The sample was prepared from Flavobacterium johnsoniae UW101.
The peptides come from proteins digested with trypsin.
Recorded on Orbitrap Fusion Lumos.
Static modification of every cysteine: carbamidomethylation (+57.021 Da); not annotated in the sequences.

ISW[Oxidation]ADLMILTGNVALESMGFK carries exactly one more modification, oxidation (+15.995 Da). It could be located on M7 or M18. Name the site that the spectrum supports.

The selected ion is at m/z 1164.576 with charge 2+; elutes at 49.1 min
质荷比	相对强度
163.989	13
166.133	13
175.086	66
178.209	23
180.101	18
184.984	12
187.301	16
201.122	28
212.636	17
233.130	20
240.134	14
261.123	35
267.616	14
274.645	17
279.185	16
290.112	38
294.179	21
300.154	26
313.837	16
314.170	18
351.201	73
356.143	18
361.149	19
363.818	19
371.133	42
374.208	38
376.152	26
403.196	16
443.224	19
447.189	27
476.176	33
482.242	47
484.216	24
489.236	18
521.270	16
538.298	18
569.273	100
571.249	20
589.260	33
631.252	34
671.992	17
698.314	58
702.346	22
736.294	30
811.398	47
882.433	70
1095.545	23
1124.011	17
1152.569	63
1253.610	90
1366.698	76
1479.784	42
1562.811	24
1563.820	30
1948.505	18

The assignment to M7 agrees with y5 at 569.273, y12 at 1253.610 and y13 at 1366.698, while the assignment to M18 does not. It is on M7, making the peptide ISW[Oxidation]ADLM[Oxidation]ILTGNVALESMGFK.

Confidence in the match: very likely, 90%
Ion assignments: y5 = 569.273, y12 = 1253.610, y13 = 1366.698, y3 = 351.201, y8 = 882.433, y11 = 1152.569, y6 = 698.314, y4 = 482.242, y7 = 811.398, y14 = 1479.784, internal-LM[Oxidation]I = 374.208, internal-SW[Oxidation] = 290.112, b5 = 589.260, internal-SW[Oxidation]AD = 476.176, y15-CH4SO isotope = 1563.820, b2 = 201.122, internal-ADLM[Oxidation] = 447.189, internal-DLM[Oxidation] = 376.152, internal-ADL = 300.154, y15-CH4SO = 1562.811, y10 = 1095.545, b6 = 702.346, y2 = 294.179, b5-H2O = 571.249, internal-SW[Oxidation]A = 361.149, internal-DLM[Oxidation]I = 489.236, internal-ALE = 314.170, b3 = 403.196